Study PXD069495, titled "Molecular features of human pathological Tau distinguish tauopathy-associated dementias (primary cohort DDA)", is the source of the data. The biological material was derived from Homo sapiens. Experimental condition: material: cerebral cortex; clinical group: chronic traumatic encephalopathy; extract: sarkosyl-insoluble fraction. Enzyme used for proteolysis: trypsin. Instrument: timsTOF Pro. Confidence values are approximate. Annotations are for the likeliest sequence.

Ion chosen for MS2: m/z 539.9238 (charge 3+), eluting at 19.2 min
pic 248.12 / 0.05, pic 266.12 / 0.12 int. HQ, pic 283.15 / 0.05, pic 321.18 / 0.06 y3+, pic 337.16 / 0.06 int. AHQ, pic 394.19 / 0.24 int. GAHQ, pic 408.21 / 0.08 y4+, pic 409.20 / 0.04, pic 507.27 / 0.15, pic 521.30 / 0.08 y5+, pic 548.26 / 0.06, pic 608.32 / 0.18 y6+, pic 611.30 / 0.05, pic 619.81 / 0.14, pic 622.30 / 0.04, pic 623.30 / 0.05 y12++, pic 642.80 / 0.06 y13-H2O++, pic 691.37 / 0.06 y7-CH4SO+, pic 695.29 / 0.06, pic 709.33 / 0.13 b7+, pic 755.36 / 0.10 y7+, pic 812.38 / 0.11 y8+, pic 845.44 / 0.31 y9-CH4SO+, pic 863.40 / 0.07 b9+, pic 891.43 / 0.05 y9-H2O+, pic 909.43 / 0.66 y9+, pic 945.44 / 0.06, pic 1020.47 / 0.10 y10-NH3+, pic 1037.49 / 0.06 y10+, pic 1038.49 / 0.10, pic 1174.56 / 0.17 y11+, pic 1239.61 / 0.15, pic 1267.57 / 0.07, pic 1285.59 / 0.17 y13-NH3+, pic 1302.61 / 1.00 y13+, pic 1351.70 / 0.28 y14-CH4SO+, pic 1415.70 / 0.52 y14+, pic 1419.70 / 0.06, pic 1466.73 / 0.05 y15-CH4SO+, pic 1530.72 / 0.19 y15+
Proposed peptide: SDIGAHQPGM[Oxidation]SLSSSK
Est. probability: 0.99
Mods: oxidation on M10 | Chemical formula: C65H108N20O26S | Calculated mass: 1616.7464 Da | Error: +1.9 ppm | Explained intensity: 82% | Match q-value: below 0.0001 | Protein's organism: Homo sapiens | Residues whose order the peaks leave open: S14-K16